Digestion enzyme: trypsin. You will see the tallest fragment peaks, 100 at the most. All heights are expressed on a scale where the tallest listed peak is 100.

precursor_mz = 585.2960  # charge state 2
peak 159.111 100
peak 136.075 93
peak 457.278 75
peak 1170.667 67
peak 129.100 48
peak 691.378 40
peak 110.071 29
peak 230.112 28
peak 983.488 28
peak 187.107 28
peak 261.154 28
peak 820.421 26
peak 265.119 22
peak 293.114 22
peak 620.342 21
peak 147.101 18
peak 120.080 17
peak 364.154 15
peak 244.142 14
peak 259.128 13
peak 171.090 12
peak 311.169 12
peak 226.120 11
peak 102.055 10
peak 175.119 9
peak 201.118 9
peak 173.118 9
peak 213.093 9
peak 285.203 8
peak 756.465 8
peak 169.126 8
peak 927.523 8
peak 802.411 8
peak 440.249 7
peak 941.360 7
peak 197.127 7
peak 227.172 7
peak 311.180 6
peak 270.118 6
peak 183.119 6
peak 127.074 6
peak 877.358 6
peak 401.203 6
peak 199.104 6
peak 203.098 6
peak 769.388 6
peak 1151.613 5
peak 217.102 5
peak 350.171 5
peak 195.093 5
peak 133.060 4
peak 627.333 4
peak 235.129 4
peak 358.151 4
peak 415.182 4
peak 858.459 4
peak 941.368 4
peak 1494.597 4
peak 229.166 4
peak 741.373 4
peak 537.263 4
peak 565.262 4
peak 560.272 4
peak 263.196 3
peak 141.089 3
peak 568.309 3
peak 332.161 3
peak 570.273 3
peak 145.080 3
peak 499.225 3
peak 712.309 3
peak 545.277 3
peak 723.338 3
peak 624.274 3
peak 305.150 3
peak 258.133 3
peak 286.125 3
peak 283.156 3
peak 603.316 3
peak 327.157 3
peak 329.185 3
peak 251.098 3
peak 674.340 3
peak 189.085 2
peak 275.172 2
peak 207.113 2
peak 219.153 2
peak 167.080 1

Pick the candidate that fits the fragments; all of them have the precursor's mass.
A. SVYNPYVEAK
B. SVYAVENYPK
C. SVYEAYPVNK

SVYEAYPVNK, choice C. The b and y ions that match come to 4 for A, 4 for B and 8 for C.

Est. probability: 99%
Ion assignments: Imm-E at 102.055 | Imm-Y at 136.075 | a2 at 159.111 | b2 at 187.107 | internal-PV at 197.127 | y2 at 261.154 | internal-YE-CO at 265.119 | internal-YE at 293.114 | b3-H2O at 332.161 | b3 at 350.171 | internal-YEA at 364.154 | y4-NH3 at 440.249 | y4 at 457.278 | y5-NH3 at 603.316 | y5 at 620.342 | y6 at 691.378 | y7-H2O at 802.411 | y7 at 820.421 | y8 at 983.488